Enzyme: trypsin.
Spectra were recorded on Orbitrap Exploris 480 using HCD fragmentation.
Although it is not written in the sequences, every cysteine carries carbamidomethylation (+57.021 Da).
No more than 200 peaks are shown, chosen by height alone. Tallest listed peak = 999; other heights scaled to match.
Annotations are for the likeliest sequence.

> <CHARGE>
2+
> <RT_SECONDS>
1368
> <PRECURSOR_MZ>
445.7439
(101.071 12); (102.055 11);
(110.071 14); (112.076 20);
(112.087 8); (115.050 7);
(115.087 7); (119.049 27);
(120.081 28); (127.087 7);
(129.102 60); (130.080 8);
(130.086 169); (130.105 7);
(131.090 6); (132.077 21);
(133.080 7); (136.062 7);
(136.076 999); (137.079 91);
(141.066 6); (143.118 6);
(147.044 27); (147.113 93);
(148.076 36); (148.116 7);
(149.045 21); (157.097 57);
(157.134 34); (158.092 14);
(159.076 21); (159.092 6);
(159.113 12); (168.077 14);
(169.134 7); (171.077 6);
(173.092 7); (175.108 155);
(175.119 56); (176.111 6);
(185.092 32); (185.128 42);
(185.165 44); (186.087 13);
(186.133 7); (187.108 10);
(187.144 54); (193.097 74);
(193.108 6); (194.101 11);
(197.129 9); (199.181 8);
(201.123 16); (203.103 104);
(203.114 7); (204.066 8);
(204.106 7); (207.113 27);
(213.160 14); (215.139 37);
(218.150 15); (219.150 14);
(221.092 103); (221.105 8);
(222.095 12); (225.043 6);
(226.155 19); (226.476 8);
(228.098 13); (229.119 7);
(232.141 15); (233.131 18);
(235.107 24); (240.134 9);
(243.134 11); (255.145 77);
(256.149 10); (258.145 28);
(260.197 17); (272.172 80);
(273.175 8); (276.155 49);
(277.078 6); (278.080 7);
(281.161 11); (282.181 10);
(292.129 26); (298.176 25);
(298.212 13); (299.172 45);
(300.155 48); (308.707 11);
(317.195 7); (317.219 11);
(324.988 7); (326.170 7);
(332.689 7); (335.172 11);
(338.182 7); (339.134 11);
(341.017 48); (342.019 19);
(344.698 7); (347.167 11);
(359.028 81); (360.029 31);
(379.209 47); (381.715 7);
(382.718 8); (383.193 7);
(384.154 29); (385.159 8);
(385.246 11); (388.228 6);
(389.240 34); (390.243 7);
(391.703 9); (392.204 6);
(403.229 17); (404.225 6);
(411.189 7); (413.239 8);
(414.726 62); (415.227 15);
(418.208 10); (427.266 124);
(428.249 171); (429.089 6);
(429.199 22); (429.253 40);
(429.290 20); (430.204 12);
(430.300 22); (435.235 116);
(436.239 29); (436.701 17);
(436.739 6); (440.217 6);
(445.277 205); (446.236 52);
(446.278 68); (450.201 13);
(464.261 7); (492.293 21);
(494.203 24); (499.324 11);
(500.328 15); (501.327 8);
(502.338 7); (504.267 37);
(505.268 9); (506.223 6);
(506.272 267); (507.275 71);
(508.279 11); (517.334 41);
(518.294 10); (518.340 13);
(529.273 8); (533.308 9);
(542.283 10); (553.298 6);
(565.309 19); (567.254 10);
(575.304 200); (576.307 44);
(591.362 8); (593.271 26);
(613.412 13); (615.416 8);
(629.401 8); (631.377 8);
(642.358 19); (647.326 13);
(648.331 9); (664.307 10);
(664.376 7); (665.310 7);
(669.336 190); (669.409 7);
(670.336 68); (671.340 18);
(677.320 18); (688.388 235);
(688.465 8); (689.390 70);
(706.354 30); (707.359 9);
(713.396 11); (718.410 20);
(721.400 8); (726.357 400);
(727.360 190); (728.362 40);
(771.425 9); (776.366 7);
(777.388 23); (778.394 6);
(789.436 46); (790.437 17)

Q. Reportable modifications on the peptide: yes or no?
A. No, none.

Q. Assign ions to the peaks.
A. 147.113: y1, 276.155: y2, 389.240: y3, 504.267: y4, 575.304: y5, 688.388: y6, 344.698: y6++, 789.436: y7, 203.103: b2, 129.102: y1-H2O, 130.086: y1-NH3, 258.145: y2-H2O, 771.425: y7-H2O, 185.092: b2-H2O, 298.176: b3-H2O, 175.108: a2, 300.155: IAD internal, 413.239: IADI internal, 429.199: ADIE internal, 102.055: Imm-E, 130.105: y1-H2O M+1, 131.090: y1-NH3 M+1, 148.116: y1 M+1, 176.111: a2 M+1, 204.106: b2 M+1, 390.243: y3 M+1, 430.204: ADIE internal M+1, 505.268: y4 M+1, 576.307: y5 M+1, 689.390: y6 M+1, 790.437: y7 M+1

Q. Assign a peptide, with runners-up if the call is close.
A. TTIADIEK
Estimated confidence: 0.99

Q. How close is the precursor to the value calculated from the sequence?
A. theoretical_mz=445.7451; error=-2.7 ppm.

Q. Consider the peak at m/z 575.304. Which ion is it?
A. The annotation at m/z 575.304 is y5, which stands for the last 5 residues (ADIEK), charge 1+.

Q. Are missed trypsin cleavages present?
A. None.